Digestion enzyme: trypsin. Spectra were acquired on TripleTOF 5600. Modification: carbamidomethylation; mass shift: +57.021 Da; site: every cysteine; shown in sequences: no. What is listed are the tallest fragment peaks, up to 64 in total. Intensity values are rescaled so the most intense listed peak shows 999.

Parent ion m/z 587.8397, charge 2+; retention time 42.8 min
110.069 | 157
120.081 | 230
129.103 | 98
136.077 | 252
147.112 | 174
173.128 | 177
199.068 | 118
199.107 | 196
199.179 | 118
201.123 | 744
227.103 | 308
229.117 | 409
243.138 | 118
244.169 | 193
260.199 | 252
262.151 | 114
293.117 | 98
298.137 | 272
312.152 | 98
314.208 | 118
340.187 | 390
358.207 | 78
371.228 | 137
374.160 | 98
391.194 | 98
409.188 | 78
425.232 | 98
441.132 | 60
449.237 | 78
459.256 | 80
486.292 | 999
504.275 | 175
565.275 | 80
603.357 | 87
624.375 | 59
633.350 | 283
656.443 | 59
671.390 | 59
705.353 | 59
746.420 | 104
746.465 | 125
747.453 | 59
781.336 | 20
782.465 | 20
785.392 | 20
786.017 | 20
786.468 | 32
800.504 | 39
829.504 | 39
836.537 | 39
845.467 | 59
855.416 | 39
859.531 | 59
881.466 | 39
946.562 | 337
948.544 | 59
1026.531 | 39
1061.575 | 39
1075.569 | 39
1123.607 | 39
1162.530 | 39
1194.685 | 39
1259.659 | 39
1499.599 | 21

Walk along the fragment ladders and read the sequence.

The precursor, m/z 587.8397 with charge state 2+, has neutral mass 1173.665 Da.

y ladder from the C-terminus, baseline water + proton = 19.018:
y1 147.112: +128.094 = K
y2 260.199: +113.087 = L/I
y4 486.292: +226.093 = tentatively E + P, order unknown
y5 633.350: +147.058 = F
y7 859.531: +226.181 = a gap consistent with L/I + L/I
y8 946.562: +87.031 = S
Spacing between the final y ion and MH+: 228.11 = tentatively D + L/I, or E + V, or M + P, order unknown

Sequence with mass gaps: (228.11 Da)S(226.181 Da)F(226.093 Da)LK. L = Leu or Ile.

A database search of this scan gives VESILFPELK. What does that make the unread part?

VE accounts for the 228.11 gap (calc. 228.111).
IL accounts for the 226.181 gap (calc. 226.168).
PE accounts for the 226.093 gap (calc. 226.095).
The whole peptide comes to 1173.665 Da, against 1173.665 measured.

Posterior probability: 99%
Peaks accounted for:
* 486.292 = y4
* 201.123 = a2
* 229.117 = b2
* 340.187 = internal PEL
* 946.562 = y8
* 227.103 = internal PE
* 633.350 = y5
* 298.137 = b3-H2O
* 260.199 = y2
* 120.081 = imm F
* 199.107 = internal PE-CO
* 147.112 = y1
* 371.228 = y3-H2O
* 314.208 = internal SIL
* 129.103 = y1-H2O
* 859.531 = y7